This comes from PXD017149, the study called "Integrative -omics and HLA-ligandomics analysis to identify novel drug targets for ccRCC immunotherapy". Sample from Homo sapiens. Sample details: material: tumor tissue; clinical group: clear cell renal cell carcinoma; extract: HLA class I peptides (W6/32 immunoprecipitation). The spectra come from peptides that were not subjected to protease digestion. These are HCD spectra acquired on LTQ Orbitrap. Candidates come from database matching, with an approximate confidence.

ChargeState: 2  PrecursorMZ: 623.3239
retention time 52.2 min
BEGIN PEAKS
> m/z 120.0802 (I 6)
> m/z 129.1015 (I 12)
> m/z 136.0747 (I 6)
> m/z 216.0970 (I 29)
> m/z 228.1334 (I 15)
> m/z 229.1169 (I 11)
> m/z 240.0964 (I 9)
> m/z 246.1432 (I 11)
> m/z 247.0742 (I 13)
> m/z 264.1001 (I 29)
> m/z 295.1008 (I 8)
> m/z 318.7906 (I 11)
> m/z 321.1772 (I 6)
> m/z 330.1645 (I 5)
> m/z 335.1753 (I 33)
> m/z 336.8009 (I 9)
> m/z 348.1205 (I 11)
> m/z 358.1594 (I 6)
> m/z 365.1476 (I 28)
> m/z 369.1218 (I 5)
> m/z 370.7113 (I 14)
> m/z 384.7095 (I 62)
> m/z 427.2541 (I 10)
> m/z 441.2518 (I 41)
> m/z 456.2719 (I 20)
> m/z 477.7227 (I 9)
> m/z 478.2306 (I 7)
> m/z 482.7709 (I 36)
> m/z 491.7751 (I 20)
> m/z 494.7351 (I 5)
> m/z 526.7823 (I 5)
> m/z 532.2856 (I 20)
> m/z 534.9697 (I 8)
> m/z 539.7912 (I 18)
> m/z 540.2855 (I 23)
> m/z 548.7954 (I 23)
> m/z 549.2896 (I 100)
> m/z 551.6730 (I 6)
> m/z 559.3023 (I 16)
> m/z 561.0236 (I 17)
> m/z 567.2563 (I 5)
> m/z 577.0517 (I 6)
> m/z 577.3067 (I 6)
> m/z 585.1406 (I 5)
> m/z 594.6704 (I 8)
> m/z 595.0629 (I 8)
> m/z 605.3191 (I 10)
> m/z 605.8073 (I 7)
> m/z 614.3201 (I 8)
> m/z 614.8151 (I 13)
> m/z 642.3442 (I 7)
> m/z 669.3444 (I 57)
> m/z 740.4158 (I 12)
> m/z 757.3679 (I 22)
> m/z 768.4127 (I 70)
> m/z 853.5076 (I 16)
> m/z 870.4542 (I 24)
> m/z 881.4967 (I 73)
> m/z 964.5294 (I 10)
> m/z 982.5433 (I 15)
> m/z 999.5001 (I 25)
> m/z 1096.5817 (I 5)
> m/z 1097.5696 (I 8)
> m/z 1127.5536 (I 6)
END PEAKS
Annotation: 120.0802 is immonium F, 216.0970 is int TN, 247.0742 is y_2-NH3, 264.1001 is y_2, 335.1753 is b_5^2+, 348.1205 is y_3-NH3, 365.1476 is y_3, 384.7095 is b_6^2+, 441.2518 is b_7^2+, 478.2306 is y_4, 482.7709 is b_8-H2O^2+, 491.7751 is b_8^2+, 532.2856 is b_4, 539.7912 is b_9-H2O^2+, 540.2855 is b_9-NH3^2+, 548.7954 is b_9^2+, 614.3201 is parent-H2O^2+, 669.3444 is b_5, 740.4158 is a_6, 768.4127 is b_6, 881.4967 is b_7, 964.5294 is b_8-H2O, 982.5433 is b_8, 1096.5817 is b_9
Possible peptides:
#1 IRFDHVITNM - 99%
Modifications: none
Share of listed intensity explained: 56%
Backbone bonds with an ion: 6 of 9
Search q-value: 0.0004
Protein match: Complement C1q subcomponent subunit B (C1QB, P02746)
Protein positions: 140-149
Protein's organism: Homo sapiens
Measured neutral mass: 1244.633 Da
Residues whose order the peaks leave open: I1-D4
Apparently also in the isolation window: KLADDVDLEQV, charge 2, m/z 622.82; its peaks: 246.1432 is y_2, 642.3442 is b_6, 757.3679 is b_7, 870.4542 is b_8, 999.5001 is b_9, 1127.5536 is b_10